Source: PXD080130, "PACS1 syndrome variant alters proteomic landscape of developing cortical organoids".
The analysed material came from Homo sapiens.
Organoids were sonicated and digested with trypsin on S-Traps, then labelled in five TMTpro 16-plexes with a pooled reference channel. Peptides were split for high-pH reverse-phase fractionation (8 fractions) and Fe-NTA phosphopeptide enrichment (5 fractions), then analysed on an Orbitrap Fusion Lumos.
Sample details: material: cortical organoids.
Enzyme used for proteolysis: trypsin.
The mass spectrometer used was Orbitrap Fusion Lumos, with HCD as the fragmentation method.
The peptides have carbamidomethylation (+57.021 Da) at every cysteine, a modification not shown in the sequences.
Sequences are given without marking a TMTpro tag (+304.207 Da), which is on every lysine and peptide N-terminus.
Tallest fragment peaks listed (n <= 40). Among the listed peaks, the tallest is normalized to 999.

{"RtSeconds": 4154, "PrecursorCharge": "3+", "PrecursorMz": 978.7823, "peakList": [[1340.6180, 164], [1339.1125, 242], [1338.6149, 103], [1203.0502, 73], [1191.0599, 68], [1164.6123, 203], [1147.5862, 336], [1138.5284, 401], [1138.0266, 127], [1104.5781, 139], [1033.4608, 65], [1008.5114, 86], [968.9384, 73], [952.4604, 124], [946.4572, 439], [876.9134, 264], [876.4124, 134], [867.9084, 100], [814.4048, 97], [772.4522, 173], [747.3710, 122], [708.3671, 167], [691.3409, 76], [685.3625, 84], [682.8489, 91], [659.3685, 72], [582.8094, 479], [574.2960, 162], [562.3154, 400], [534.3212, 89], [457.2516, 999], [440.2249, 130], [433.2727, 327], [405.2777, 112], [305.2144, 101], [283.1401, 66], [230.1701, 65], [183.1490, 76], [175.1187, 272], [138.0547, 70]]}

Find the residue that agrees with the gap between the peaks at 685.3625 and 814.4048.
Subtraction gives 129.0423, which matches the residue mass of glutamate (E) (129.0426).

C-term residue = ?
Residue: arginine (R).

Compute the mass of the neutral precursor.
2933.325 Da, found by subtracting 1.00728 from the m/z and multiplying the difference by 3.

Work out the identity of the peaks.
- y4, 457.25
- y10^2+, 582.81
- b2, 562.32
- y10-NH3, 1147.59
- b1, 433.27
- y1, 175.12
- y15^2+ iso1, 876.91
- y10, 1164.61
- b4, 772.45
- int PPREVE, 708.37
- y10-NH3^2+, 574.30
- y15^2+, 876.41
- y4-NH3, 440.22
- y20-H3PO4^2+, 1138.03
- y13^2+, 747.37
- a1, 405.28
- cleaved tag, 305.21
- y7, 814.40
- y12^2+, 682.85
- a2, 534.32
- y6, 685.36
- b3, 659.37
- int PGQ, 283.14

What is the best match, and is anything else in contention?
QEPIES[+79.9663]DEEEAEPPREVEPGQR (0.99)

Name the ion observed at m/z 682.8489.
At m/z 682.8489: y12^2+, corresponding to the last 12 residues (AEPPREVEPGQR), charge 2+.

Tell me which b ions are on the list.
b1, b2, b3 and b4.